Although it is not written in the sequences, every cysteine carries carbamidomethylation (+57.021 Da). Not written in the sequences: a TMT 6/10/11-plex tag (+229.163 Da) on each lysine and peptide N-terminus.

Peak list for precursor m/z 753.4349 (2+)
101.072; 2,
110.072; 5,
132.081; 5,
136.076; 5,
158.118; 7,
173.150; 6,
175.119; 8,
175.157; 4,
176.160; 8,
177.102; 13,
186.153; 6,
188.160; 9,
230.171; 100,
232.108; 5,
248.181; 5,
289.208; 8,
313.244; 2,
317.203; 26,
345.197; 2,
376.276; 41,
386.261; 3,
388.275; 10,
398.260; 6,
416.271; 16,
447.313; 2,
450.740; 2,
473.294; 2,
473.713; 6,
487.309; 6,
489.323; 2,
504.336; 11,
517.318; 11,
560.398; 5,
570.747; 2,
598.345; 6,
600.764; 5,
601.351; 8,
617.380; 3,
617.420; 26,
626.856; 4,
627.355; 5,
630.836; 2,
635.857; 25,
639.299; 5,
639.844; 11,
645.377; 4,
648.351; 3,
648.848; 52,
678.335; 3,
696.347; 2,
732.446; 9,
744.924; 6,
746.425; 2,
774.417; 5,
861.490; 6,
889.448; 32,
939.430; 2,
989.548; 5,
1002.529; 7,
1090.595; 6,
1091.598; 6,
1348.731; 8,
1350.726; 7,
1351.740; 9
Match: SVTQEDIQK (prob. 0.99)
Modifications: only the fixed ones; Elemental formula: C59[13C]8H114N14[15N]2O22; Precursor error: +3.3 ppm; Share of listed intensity explained: 57%; Taxon: Mus musculus; Precursor neutral mass: 1504.855 Da; Residues the ladder does not order: none
Matched peaks: imm Q (101.07), whole tag (230.17), a1 (289.21), b1 (317.20), y1 (376.28), a2 (388.28), b2-H2O (398.26), b2 (416.27), y2-NH3 (487.31), a3 (489.32), y2 (504.34), b3 (517.32), a4 (617.38), y3 (617.42), b4 (645.38), y4 (732.45), prec-NH3²⁺ (744.92), a5 (746.43), b5 (774.42), y5 (861.49), b6 (889.45), y6 (989.55), b7 (1002.53), y7 (1090.60), y7 isotope (1091.60)

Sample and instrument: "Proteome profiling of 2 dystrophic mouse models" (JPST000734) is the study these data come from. The biological material was derived from Mus musculus. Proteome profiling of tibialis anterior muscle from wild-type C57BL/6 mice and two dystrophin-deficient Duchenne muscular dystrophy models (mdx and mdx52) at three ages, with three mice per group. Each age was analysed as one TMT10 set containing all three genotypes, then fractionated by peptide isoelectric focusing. Conditions of this sample: strain: C57BL/6 background; material: tibialis anterior muscle; health: mixed: healthy and Duchenne muscular dystrophy models; multiplexed genotypes: wild type, mdx, mdx52 (3 mice each); fraction: IEF fraction 40. Protein digestion was performed with trypsin. MS2 spectra: HCD, acquired on Q Exactive.